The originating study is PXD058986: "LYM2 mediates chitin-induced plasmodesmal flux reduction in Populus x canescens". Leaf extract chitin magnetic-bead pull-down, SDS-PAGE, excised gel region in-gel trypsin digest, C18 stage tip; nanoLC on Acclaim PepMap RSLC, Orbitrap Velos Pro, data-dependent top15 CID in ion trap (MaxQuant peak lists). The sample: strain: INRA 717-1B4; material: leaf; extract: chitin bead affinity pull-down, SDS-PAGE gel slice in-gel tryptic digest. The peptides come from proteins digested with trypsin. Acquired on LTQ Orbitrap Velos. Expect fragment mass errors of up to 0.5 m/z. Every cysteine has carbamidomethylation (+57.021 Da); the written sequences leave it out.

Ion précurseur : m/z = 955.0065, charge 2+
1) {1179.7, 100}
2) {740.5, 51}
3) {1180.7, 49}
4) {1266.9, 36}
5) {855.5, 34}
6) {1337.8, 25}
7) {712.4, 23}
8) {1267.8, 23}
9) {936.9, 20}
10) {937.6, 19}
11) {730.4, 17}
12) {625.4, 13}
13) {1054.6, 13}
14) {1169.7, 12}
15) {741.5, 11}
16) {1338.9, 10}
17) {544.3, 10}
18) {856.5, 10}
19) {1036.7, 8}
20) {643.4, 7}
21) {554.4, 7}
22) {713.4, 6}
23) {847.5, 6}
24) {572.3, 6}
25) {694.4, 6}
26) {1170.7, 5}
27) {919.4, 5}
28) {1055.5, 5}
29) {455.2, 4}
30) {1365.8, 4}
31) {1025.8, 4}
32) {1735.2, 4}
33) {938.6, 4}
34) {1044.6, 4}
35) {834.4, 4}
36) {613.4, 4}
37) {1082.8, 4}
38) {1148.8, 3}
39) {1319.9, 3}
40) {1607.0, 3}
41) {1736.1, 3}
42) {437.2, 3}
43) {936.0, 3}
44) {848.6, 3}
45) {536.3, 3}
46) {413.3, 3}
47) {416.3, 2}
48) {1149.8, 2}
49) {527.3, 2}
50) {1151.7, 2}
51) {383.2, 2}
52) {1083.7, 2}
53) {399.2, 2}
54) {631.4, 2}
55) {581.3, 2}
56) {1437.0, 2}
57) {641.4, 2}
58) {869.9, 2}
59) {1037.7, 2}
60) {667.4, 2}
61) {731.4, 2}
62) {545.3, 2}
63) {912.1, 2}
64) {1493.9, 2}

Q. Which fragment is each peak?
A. y3 +LQR 416.3 | y4 +Q 544.3 | y6 +PV 740.5 | y7 +D 855.5 | y9 +AV 1025.8 | y10 +G 1082.8 | y11 +P 1179.7 | y12 +S 1266.9 | y13 +A 1337.8 | y14 +V 1437.0 | b5 572.3 | b7 +AS 730.4 | b11 1054.6 | b12 +D 1169.7 | b14 +PV 1365.8 | b15 +Q 1493.9 | b16 +L 1607.0 | y4-NH3 527.3 | b4-H2O 455.2 | b5-H2O 554.4 | b6-H2O 625.4 | b7-H2O 712.4 | b11-H2O 1036.7 | b12-H2O 1151.7 | y8-NH3 or b10-H2O 937.6 | y4 M+1 545.3 | b7 M+1 731.4 | y6 M+1 741.5 | y7 M+1 856.5 | b11-H2O M+1 1037.7 | b11 M+1 1055.5 | y10 M+1 1083.7 | b12 M+1 1170.7 | y11 M+1 1180.7 | y12 M+1 1267.8 | y13 M+1 1338.9

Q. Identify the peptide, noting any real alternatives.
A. ELTEVASPGAVDPVQLQR 99%